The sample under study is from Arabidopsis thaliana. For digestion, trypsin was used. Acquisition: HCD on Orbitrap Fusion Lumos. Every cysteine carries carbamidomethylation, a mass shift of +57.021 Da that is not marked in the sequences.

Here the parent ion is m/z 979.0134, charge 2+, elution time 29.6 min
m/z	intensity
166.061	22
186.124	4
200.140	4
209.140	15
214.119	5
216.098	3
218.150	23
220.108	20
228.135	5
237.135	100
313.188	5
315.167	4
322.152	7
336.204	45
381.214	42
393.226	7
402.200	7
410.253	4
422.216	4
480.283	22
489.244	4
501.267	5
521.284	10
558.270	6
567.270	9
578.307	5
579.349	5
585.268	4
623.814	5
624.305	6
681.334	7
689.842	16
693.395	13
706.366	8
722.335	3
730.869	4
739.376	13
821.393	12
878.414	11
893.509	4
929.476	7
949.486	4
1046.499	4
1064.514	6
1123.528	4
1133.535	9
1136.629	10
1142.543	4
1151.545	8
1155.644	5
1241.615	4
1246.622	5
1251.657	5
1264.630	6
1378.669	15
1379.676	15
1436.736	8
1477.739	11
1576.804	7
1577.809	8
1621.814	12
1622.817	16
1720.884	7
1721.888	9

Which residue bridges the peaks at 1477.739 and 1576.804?
Observed 99.065, residue mass 99.068, matched to valine (V).

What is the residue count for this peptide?
The peptide has 19 residues.

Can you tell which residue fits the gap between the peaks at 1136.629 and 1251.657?
Taking the difference yields 115.028, in agreement with aspartate (D), residue mass 115.027.

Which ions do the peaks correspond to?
{"y2 +AK": 218.150, "y3 +Y": 381.214, "y4 +V": 480.283, "y5 +V": 579.349, "y6 +N": 693.395, "y8 +SI": 893.509, "y11 +GVS": 1136.629, "y12 +D": 1251.657, "y14 +GQ": 1436.736, "y16 +GQ": 1621.814, "y17 +V": 1720.884, "y18 2+ +H": 929.476, "b2 +VH": 237.135, "b3 +V": 336.204, "b4 +G": 393.226, "b5 +Q": 521.284, "b6 +G": 578.307, "b7 +Q": 706.366, "b8 +D": 821.393, "b9 +G": 878.414, "b10 2+ +V": 489.244, "b11 +S": 1064.514, "b12 +S": 1151.545, "b13 +I": 1264.630, "b14 +N": 1378.669, "b14 2+": 689.842, "b15 +V": 1477.739, "b15 2+": 739.376, "b16 +V": 1576.804, "y2-H2O": 200.140, "b11-H2O": 1046.499, "b12-H2O": 1133.535, "b12-H2O 2+": 567.270, "b13-H2O": 1246.622, "b13-H2O 2+": 623.814, "b13-NH3 2+": 624.305, "b14-NH3 2+": 681.334, "b15-NH3 2+": 730.869, "a2": 209.140, "internal NV-CO": 186.124, "internal NV": 214.119, "internal IN": 228.135, "internal NVV": 313.188, "internal SIN": 315.167, "internal SSIN": 402.200, "internal HVGQ": 422.216, "b14 isotope": 1379.676, "b16 isotope": 1577.809, "y16 isotope": 1622.817, "y17 isotope": 1721.888}

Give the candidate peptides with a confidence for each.
VHVGQGQDGVSSINVVYAK
Confidence in the match: 0.99

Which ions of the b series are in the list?
b2, b3, b4, b5, b6, b7, b8, b9, b10, b11, b12, b13, b14, b15 and b16.

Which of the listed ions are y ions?
y2, y3, y4, y5, y6, y8, y11, y12, y14, y16, y17 and y18.

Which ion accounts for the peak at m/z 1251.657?
The peak at m/z 1251.657 belongs to y12, i.e. the last 12 residues (DGVSSINVVYAK), charge 1+.